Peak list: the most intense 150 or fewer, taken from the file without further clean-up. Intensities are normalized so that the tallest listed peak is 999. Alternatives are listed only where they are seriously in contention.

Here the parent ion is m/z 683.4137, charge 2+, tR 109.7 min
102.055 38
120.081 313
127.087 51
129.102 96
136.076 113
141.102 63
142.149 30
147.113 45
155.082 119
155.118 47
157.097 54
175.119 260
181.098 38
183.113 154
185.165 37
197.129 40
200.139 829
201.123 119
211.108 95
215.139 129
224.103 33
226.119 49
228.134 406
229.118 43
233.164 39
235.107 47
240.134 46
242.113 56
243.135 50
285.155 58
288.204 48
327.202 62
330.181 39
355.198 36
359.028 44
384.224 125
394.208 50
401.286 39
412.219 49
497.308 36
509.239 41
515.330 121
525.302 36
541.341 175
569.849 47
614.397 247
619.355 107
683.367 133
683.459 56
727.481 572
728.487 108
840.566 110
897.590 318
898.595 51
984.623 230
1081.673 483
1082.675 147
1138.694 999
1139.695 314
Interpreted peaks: 175.119 y_1 +R, 288.204 y_2 +I, 401.286 y_3 +I, 515.330 y_4 +N, 614.397 y_5 +V, 727.481 y_6 +L, 840.566 y_7 +I, 897.590 y_8 +G, 984.623 y_9 +S, 1081.673 y_10 +P, 541.341 y_10++, 1138.694 y_11 +G, 569.849 y_11++, 228.134 b_2 +NI, 285.155 b_3 +G, 211.108 b_2-NH3, 509.239 b_6-NH3, 200.139 a_2, 127.087 int GP-CO, 155.082 int GP, 224.103 int GPS-H2O, 242.113 int GPS, 327.202 int LVN, 355.198 int IGPS, 728.487 y_6 M+1, 898.595 y_8 M+1, 1082.675 y_10 M+1, 1139.695 y_11 M+1
Candidate: NIGPSGILVNIIR, probability 99%
Modified residues: none
Elemental formula: C61H108N18O17
Backbone bonds with an ion: 11 of 12
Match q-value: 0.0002
Observed mass: 1364.813 Da

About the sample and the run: Enzymatic digestion was performed using trypsin. Acquired on Q Exactive HF.